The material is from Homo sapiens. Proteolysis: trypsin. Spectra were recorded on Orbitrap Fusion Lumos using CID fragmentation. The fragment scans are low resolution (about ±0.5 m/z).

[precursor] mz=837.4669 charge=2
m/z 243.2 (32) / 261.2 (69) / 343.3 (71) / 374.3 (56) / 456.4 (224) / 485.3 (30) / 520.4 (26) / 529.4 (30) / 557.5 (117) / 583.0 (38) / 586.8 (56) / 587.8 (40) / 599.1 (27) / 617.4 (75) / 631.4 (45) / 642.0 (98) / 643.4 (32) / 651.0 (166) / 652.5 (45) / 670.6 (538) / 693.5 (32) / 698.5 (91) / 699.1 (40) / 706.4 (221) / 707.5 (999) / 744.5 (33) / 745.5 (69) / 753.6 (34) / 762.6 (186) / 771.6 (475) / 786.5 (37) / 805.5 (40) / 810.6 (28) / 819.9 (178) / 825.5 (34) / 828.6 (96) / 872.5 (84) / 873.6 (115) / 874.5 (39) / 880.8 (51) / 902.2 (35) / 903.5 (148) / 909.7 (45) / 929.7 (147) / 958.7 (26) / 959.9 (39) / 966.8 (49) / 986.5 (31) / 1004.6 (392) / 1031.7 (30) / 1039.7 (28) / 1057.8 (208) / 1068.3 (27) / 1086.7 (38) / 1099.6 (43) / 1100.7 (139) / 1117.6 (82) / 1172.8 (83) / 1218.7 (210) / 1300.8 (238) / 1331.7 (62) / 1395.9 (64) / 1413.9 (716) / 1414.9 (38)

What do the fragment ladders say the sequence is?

Precursor at m/z 837.4669 and 2+, hence neutral mass 1672.919 Da.

y series, C-terminal residue first, counted from water plus a proton (19.018):
y2 261.2: +242.2 = a gap that may be E + L/I, or N + Q (this step gives no order)
y3 374.3: +113.1 = L/I
y5 617.4: +243.1 = a gap that may be D + Q, or E + N, or G + W, or R + S (this step gives no order)
y6 745.5: +128.1 = Q
y8 903.5: +158.0 = a gap that may be A + S, or G + T (this step gives no order)
y9 1004.6: +101.1 = T
y10 1117.6: +113.0 = L/I
y11 1218.7: +101.1 = T
y12 1331.7: +113.0 = L/I
From the final y ion to the full peptide (MH+): 342.2 = L/I with the terminal +229.16

b series (read from the N-terminus; start 1.007, a proton):
b1 343.3: +342.3 = L/I with the terminal +229.16
b2 456.4: +113.1 = L/I
b3 557.5: +101.1 = T
b4 670.6: +113.1 = L/I
b5 771.6: +101.0 = T
b7 929.7: +158.1 = a gap that may be A + S, or G + T (this step gives no order)
b8 1057.8: +128.1 = Q
b9 1172.8: +115.0 = D
b10 1300.8: +128.0 = Q
b11 1413.9: +113.1 = L/I
The gap from the last b ion to the whole peptide (MH+, less water) is 242.0, which corresponds to a gap that may be E + L/I, or N + Q (this step gives no order)

Partial sequence: [TMT6plex]-LLTLT[158.1 Da]QDQL[242.2 Da]. Mass does not tell L from I, so L stands for either.

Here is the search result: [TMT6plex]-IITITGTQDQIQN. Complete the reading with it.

GT accounts for the 158.1 gap (calc. 158.069).
QN accounts for the 242.2 gap (calc. 242.102).
Peptide mass: 1672.920 Da (calculated).

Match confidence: secure
Identified fragments:
261.2 → y2 +QN
374.3 → y3 +I
617.4 → y5 +DQ
745.5 → y6 +Q
903.5 → y8 +GT
1004.6 → y9 +T
1117.6 → y10 +I
1218.7 → y11 +T
1331.7 → y12 +I
343.3 → b1 +[TMT6plex]-I
456.4 → b2 +I
557.5 → b3 +T
670.6 → b4 +I
771.6 → b5 +T
929.7 → b7 +GT
1057.8 → b8 +Q
1172.8 → b9 +D
1300.8 → b10 +Q
1413.9 → b11 +I
243.2 → y2-18
485.3 → y4-17
986.5 → y9-18
1099.6 → y10-18
1100.7 → y10-17
652.5 → b4-18
753.6 → b5-18
810.6 → b6-18
1039.7 → b8-18
1395.9 → b11-18
529.4 → a3
1414.9 → b11 M+1